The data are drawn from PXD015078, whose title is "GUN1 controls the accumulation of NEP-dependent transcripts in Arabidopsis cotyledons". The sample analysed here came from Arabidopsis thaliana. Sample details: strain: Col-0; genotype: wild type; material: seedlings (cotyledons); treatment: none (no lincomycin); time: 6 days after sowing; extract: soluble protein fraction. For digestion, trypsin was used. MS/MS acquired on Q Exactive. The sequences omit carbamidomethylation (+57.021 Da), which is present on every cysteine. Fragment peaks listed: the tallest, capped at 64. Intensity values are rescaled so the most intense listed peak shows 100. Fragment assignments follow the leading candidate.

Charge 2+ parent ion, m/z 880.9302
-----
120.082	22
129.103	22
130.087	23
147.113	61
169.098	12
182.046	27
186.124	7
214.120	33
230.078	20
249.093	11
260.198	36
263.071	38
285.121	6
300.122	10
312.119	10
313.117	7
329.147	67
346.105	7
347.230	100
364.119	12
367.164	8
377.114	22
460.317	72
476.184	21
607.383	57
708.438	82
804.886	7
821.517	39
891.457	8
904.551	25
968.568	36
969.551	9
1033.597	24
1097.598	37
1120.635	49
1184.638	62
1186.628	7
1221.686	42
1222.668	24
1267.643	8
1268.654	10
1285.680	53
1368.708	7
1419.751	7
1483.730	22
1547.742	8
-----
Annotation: 120.08 (Imm-F); 129.10 (y1-H2O); 130.09 (y1-NH3); 147.11 (y1); 186.12 (a2); 214.12 (b2); 230.08 (int(ND)); 249.09 (int(M[+15.9949]T)); 260.20 (y2); 263.07 (int(DM[+15.9949])); 312.12 (b3-NH3); 329.15 (b3); 347.23 (y3); 364.12 (int(DM[+15.9949]T)); 377.11 (int(NDM[+15.9949])); 460.32 (y4); 476.18 (b4); 607.38 (y5); 708.44 (y6); 821.52 (y7); 904.55 (y8-CH4SO); 1033.60 (y9-CH4SO); 1097.60 (y9); 1120.64 (y10-CH4SO); 1184.64 (y10); 1221.69 (y11-CH4SO); 1268.65 (y11-NH3); 1285.68 (y11); 1368.71 (y12-CH4SO); 1547.74 (y13)
Match: VNDM[+15.9949]TSEM[+15.9949]ITFLSIK
Confidence in the match: confident
Could also be: nothing close
Molecular formula: C75H125N17O27S2 | Theoretical neutral mass: 1759.8372 Da | Precursor mass error: +4.9 ppm | Backbone bonds with an ion: 12 of 14 | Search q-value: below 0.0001 | Order taken from the database: V1-N2, E7-M8